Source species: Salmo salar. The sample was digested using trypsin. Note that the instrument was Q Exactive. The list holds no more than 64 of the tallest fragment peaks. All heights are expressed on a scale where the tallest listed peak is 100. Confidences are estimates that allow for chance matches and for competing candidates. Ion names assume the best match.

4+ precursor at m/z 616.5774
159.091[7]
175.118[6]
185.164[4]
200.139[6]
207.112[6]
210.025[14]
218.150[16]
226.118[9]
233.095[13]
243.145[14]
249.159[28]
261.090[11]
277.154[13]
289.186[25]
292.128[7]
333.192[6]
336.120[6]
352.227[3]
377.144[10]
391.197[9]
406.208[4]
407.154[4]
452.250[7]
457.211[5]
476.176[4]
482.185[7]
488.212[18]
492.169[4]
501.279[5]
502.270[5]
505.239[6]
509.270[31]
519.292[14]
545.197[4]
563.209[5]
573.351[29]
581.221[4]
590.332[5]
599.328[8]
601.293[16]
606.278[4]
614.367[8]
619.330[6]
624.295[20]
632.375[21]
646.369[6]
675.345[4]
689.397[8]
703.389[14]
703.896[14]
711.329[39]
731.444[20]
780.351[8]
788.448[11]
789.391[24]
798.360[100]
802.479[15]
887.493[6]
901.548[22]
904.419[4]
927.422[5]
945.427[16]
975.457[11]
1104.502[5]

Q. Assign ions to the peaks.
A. y2-H2O+ at 200.139 | y2+ at 218.150 | internal NK at 243.145 | a2+ at 249.159 | b2+ at 277.154 | y3+ at 289.186 | internal GYA at 292.128 | internal DGY at 336.120 | internal DFN at 377.144 | b3+ at 391.197 | internal YNK at 406.208 | internal DGYA at 407.154 | y4+ at 452.250 | b4-H2O+ at 501.279 | internal KDFN at 505.239 | y5+ at 509.270 | b4+ at 519.292 | b5-H2O+ at 614.367 | y6+ at 624.295 | b5+ at 632.375 | b11++ at 646.369 | b12++ at 703.389 | b12++ isotope at 703.896 | y7+ at 711.329 | b6+ at 731.444 | y8-H2O+ at 780.351 | y8+ at 798.360 | b7+ at 802.479 | b8+ at 901.548 | y9-H2O+ at 927.422 | y9+ at 945.427

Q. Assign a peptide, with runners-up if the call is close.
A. {"IYNKLVAVKDFNLFSSDGYAAK": "99%"}